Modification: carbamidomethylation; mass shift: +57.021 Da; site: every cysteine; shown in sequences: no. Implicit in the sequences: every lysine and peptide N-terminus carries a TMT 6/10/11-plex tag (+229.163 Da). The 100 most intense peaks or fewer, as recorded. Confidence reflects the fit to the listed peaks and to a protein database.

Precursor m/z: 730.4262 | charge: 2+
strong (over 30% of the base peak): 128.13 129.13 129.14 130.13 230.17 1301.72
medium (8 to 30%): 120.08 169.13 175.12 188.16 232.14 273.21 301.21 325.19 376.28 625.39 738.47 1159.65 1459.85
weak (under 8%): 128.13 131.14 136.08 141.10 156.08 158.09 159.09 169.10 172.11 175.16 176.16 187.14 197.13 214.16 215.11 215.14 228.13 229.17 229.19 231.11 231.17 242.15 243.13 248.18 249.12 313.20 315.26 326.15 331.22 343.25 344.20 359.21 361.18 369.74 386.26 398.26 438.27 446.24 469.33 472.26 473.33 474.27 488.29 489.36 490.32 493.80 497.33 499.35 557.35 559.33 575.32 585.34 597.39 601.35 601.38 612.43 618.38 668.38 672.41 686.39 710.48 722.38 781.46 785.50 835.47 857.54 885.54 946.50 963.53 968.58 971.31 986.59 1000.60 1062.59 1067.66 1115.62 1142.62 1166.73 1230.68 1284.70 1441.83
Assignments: 175.12 y1 +R, 232.14 y2 +G, 361.18 y3 +E, 474.27 y4 +L, 575.32 y5 +T, 722.38 y6 +F, 835.47 y7 +L, 963.53 y8 +Q, 1062.59 y9 +V, 1159.65 y10 +P, 301.21 b1 +A, 398.26 b2 +P, 497.33 b3 +V, 625.39 b4 +Q, 738.47 b5 +L, 885.54 b6 +F, 986.59 b7 +T, 158.09 y1-NH3, 215.11 y2-NH3, 946.50 y8-NH3, 1142.62 y10-NH3, 968.58 b7-H2O, 273.21 a1, 469.33 a3, 597.39 a4, 710.48 a5, 857.54 a6, 1459.85 p, 325.19 int. PVQ, 438.27 int. PVQL, 488.29 int. VQLF, 585.34 int. PVQLF, 686.39 int. PVQLFT, 120.08 imm(F), 230.17 intact tag, 128.13 reporter, 128.13 reporter, 129.13 reporter, 129.14 reporter, 130.13 reporter, 131.14 reporter, 231.17 intact tag isotope
ID: APVQLFTLEGR
How sure: 99%
Formula: C64[13C]4H111N16[15N]O18
Share of listed intensity explained: 76%
Bonds covered: 10 of 10
Order not fixed by the main ion series: none

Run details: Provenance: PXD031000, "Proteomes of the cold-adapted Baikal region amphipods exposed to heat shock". Recorded for this sample: organism: Eulimnogammarus verrucosus; material: whole body; mixed conditions: heat shock (24.6 °C, 24 h), control 6 °C before and after exposition, pooled reference. Digestion was done with trypsin. Spectra were acquired on Q Exactive. Peaks come from MaxQuant's processed lists, in which most multiply charged fragments are given as 1+.